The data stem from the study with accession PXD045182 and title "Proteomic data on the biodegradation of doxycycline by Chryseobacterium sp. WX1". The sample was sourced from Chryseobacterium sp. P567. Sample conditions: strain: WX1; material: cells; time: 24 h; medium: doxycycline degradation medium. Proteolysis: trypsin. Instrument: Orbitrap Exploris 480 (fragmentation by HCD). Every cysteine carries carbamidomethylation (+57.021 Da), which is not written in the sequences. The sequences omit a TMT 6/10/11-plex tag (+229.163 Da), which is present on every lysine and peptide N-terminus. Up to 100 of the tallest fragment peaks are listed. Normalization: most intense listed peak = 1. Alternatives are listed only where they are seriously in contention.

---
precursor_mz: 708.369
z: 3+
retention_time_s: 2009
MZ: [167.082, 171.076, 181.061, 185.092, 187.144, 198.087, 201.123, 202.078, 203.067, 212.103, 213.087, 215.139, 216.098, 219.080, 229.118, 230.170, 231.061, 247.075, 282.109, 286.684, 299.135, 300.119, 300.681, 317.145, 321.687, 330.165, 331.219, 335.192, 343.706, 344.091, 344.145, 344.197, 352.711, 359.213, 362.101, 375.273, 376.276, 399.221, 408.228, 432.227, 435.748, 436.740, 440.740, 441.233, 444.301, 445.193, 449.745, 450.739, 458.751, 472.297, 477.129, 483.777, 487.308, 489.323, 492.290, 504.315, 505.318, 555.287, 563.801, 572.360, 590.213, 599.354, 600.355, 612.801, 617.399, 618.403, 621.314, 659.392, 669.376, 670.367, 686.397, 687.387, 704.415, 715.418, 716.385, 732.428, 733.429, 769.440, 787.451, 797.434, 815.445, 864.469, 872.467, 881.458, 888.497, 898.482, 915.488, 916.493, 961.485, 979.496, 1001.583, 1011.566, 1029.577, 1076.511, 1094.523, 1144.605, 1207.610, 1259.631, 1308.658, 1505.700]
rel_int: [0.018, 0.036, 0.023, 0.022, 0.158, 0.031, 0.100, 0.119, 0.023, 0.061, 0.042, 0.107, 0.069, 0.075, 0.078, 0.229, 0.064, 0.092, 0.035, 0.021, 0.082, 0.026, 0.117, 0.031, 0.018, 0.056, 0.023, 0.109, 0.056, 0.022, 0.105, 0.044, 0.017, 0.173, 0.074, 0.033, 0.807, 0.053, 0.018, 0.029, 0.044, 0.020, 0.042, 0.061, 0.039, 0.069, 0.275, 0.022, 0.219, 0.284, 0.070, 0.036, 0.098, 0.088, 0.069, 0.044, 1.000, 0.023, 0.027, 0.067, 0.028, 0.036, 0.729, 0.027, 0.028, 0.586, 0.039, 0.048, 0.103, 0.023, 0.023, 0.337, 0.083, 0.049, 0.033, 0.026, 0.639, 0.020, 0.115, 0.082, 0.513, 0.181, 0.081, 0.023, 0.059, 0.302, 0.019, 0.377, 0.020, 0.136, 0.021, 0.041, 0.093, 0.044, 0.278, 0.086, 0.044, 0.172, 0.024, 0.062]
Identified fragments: y1 at 376.276, y2 at 505.318, y3 at 618.403, y4 at 733.429, y5 at 864.469, y6 at 979.496, y7 at 1094.523, y8 at 1207.610, y9 at 1308.658, b1 at 359.213, b2 at 472.297, b3 at 600.355, b4 at 687.387, b5 at 815.445, b6 at 916.493, b7 at 1029.577, b8 at 1144.605, b9 at 1259.631, b11 at 1505.700, y2-18 at 487.308, y4-18 at 715.418, y6-18 at 961.485, y7-18 at 1076.511, b4-18 at 669.376, b4-17 at 670.367, b5-18 at 797.434, b6-18 at 898.482, b7-18 at 1011.566, a1 at 331.219, a2 at 444.301, a3 at 572.360, a4 at 659.392, a5 at 787.451, a6 at 888.497, a7 at 1001.583, TL-28 internal at 187.144, QS-18 internal at 198.087, LD-28 internal at 201.123, DD-28 internal at 203.067, TL internal at 215.139, QS internal at 216.098, DM-28 internal at 219.080, LD internal at 229.118, DD internal at 231.061, DM internal at 247.075, SQT-18 internal at 299.135, SQT internal at 317.145, TLD internal at 330.165, LDD internal at 344.145, DDM internal at 362.101, TLDD internal at 445.193, DDMD internal at 477.129, intact tag at 230.170
Peptide matches:
  ELQSQTLDDMDLEK, 99%
Mods: only the fixed ones
Matched intensity: 80%
Backbone bonds with an ion: 13 of 13
Order not shown by the fragments: none